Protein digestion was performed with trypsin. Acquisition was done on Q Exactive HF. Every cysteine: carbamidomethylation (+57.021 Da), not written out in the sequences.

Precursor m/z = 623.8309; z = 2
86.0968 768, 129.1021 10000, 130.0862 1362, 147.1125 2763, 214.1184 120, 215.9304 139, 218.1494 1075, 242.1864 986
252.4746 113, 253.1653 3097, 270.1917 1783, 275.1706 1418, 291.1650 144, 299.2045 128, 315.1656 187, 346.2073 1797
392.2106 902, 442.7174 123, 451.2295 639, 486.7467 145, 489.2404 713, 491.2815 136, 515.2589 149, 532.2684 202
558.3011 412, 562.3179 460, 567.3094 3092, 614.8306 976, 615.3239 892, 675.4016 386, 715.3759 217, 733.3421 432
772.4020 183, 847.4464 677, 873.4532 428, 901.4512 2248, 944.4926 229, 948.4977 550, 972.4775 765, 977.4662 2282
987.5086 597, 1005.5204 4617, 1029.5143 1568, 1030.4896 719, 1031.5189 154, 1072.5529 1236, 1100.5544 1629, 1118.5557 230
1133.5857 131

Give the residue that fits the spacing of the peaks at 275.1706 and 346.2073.
Gap of 71.0367 observed, consistent with residue mass 71.0371 for alanine (A).

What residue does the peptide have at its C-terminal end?
Lysine (K).

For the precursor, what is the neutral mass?
M = (m/z − 1.00728) × 2 = 1245.647 Da.

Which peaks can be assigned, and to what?
86.0968 imm(L/I), 129.1021 y1-H2O, 130.0862 y1-NH3, 147.1125 y1, 218.1494 y2, 253.1653 b2-NH3, 270.1917 b2, 275.1706 y3, 346.2073 y4, 442.7174 b8-NH3^2, 451.2295 b8^2, 486.7467 b9^2, 489.2404 y10^2, 515.2589 b10^2, 532.2684 y6, 614.8306 prec-H2O^2, 615.3239 prec-NH3^2, 733.3421 y8, 772.4020 b7, 873.4532 a8, 901.4512 b8, 944.4926 a9, 972.4775 b9, 977.4662 y10, 1029.5143 b10, 1072.5529 a11, 1100.5544 b11

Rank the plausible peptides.
LRPFSNGEAGAK
Reliability: almost certain, 99%
Further peaks fit a co-eluting peptide: IKGTGDIAVTGSK, 2+, precursor 623.85. Ions: 242.1864 b2, 291.1650 y3, 299.2045 b3, 392.2106 y4, 491.2815 y5, 562.3179 y6, 675.4016 y7, 847.4464 y9, 948.4977 y10, 1005.5204 y11